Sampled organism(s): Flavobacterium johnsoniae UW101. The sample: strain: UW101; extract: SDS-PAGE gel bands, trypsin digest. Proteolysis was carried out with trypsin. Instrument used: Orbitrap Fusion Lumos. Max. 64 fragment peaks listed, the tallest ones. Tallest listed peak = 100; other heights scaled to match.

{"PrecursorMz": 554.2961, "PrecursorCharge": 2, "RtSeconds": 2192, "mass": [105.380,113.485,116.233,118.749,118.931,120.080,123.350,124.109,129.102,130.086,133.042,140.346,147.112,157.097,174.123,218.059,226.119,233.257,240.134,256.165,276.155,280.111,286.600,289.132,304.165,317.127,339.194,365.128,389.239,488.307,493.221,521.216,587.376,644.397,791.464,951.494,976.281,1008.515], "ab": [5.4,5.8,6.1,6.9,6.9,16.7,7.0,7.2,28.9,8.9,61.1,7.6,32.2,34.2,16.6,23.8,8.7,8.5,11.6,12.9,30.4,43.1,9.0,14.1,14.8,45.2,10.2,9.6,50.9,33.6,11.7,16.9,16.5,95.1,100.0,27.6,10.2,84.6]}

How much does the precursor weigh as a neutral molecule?
Neutral mass: 1106.578 Da; formula: (m/z − 1.00728) × 2.

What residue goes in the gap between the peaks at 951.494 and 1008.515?
The difference is 57.021, which corresponds to glycine (G), residue mass 57.021.

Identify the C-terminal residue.
Lysine, K.

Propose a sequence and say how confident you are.
1) VGC(cam)FGVVLEK 0.99

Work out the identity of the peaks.
147.11 y1 +K, 276.16 y2 +E, 389.24 y3 +L, 488.31 y4 +V, 587.38 y5 +V, 644.40 y6 +G, 791.46 y7 +F, 951.49 y8 +C(cam), 1008.52 y9 +G, 157.10 b2 +VG, 317.13 b3 +C(cam), 521.22 b5 +FG, 130.09 y1-NH3, 129.10 a2, 289.13 a3, 493.22 a5, 218.06 GC(cam) internal, 256.17 GVV internal, 304.17 FGV internal, 365.13 GC(cam)F internal, 120.08 immonium F, 133.04 immonium C(cam)